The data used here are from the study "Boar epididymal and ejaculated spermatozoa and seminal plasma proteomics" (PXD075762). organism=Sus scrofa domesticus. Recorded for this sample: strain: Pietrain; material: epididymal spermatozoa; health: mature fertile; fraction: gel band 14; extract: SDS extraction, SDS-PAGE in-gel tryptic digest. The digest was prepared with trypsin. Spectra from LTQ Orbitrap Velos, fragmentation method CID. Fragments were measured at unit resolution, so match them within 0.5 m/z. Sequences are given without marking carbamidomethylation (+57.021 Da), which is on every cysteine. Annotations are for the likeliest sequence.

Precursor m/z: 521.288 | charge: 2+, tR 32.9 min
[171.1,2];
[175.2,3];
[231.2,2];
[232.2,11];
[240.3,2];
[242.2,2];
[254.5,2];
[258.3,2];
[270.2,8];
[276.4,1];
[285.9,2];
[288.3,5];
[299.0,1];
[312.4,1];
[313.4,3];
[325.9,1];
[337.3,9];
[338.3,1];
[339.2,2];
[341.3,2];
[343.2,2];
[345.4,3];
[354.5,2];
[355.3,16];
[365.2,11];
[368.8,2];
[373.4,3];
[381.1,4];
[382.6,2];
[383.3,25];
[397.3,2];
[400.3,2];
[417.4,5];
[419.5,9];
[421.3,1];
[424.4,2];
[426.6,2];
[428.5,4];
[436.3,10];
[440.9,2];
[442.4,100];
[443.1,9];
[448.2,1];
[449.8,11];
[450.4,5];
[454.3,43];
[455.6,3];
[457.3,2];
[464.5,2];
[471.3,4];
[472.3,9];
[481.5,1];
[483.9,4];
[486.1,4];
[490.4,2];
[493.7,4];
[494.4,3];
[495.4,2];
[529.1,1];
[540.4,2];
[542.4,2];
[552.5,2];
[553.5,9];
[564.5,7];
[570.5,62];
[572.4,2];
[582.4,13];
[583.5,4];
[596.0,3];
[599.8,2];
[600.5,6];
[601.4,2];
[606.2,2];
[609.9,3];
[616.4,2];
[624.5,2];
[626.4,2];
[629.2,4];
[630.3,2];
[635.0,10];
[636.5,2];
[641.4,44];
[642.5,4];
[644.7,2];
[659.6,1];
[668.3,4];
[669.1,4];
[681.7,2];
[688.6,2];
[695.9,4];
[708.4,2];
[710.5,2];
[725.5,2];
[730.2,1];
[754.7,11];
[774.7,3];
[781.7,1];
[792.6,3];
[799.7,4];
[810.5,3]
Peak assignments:
175.2  y1 +R
232.2  y2 +G
345.4  y3 +L
442.4  y4 +P
570.5  y5 +Q
641.4  y6 +A
754.7  y7 +L
288.3  b3 +EGT
472.3  b5 +LA
600.5  b6 +Q
810.5  b8 +PL
424.4  y4-H2O
553.5  y5-NH3
419.5  y8-H2O²⁺
270.2  b3-H2O
383.3  b4-H2O
454.3  b5-H2O
582.4  b6-H2O
792.6  b8-H2O
373.4  a4
583.5  b6-H2O+i
601.4  b6+i
642.5  y6+i
Leading candidate: EGTLAQPLGR, probability 0.99
Modifications: none
Molecular formula: C44H76N14O15
Share of listed intensity explained: 60%
Cleavages seen: 7 of 9
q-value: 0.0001
Source protein: L-fucose dehydrogenase (BCAT2, A0A8D0HX56)
Taxon: Sus scrofa